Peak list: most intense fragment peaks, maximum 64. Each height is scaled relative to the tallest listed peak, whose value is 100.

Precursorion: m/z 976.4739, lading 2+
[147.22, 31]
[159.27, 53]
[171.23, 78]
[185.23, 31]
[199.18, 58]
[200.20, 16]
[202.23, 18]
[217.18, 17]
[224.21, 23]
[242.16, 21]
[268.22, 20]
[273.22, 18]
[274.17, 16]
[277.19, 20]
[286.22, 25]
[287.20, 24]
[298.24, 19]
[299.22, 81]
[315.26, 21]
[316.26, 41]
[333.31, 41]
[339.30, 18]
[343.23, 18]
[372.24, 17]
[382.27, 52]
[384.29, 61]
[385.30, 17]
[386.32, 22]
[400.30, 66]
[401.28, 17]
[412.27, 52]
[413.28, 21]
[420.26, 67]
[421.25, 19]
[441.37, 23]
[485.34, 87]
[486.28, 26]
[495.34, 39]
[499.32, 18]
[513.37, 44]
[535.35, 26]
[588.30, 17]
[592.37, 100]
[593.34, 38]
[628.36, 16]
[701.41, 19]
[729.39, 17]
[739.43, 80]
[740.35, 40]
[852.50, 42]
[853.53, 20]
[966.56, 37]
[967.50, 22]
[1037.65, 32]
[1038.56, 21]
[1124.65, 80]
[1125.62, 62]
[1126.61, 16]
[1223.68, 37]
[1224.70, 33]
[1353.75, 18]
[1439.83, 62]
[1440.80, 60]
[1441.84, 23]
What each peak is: {"y1": 147.22, "y2": 333.31, "y3": 420.26, "y4": 535.35, "y5": 592.37, "y6": 739.43, "y7": 852.50, "y8": 966.56, "y9": 1037.65, "y10": 1124.65, "y11": 1223.68, "y13": 1439.83, "b2": 199.18, "b3": 286.22, "b4": 343.23, "b5": 400.30, "b6": 513.37, "b8": 729.39, "y2-NH3": 316.26, "b3-H2O": 268.22, "b5-H2O": 382.27, "b6-H2O": 495.34, "a2": 171.23, "a5": 372.24, "a6": 485.34, "a8": 701.41, "a4 or y2-H2O": 315.26, "Imm-W": 159.27, "b5 M+1": 401.28, "y3 M+1": 421.25, "y5 M+1": 593.34, "y6 M+1": 740.35, "y7 M+1": 853.53, "y9 M+1": 1038.56, "y10 M+1": 1125.62, "y11 M+1": 1224.70, "y13 M+1": 1440.80}
Rank 1: TPSGGISEVSANLFGDSWK, probability 99%
Modified residues: none; Calculated monoisotopic mass: 1950.9323 Da; Explained intensity: 70%; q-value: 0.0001; Source protein: Hemocytin isoform X1 (LOC411597, A0A7M7GRN2); Position in protein: 1384-1402

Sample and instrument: The sample was obtained from Apis mellifera. Sample details: material: hemocytes; extract: cell-surface tryptic shaving peptides. Digested with trypsin. The instrument in this experiment was Orbitrap Exploris 240; ions were fragmented by HCD. Expect fragment mass errors of up to 0.5 m/z.